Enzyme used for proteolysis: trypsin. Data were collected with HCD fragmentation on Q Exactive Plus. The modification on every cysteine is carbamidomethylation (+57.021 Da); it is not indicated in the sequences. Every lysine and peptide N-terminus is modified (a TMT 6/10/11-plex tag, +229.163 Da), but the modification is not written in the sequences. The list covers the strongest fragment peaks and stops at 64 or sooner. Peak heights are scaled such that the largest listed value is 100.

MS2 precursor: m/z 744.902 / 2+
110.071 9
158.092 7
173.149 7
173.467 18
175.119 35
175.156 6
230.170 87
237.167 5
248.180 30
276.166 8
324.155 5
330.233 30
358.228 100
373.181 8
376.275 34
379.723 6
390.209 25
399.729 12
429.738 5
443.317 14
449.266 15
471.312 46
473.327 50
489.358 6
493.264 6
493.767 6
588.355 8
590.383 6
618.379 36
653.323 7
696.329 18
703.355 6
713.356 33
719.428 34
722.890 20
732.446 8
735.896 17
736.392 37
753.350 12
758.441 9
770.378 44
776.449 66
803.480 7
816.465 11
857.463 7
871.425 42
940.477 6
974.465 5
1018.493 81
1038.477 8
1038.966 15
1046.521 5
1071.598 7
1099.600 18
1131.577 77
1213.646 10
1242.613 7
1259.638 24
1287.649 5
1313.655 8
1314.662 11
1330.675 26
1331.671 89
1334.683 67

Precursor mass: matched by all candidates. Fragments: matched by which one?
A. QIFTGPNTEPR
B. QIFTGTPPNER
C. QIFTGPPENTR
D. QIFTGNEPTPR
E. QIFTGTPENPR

C (QIFTGPPENTR).

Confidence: near certain, 99%
Fragment ions:
y1-NH3+: 158.092
y1+: 175.119
tag ion: 230.170
y2+: 276.166
int PPE: 324.155
a1+: 330.233
b1+: 358.228
y3-NH3+: 373.181
y3+: 390.209
a2+: 443.317
b2+: 471.312
a3+: 590.383
b3+: 618.379
y6-NH3+: 696.329
y6+: 713.356
b4+: 719.428
precursor-H2O++: 735.896
precursor-NH3++: 736.392
y7-NH3+: 753.350
b5-H2O+: 758.441
y7+: 770.378
b5+: 776.449
y8+: 871.425
y9+: 1018.493
a8+: 1071.598
b8+: 1099.600
y10+: 1131.577
b9+: 1213.646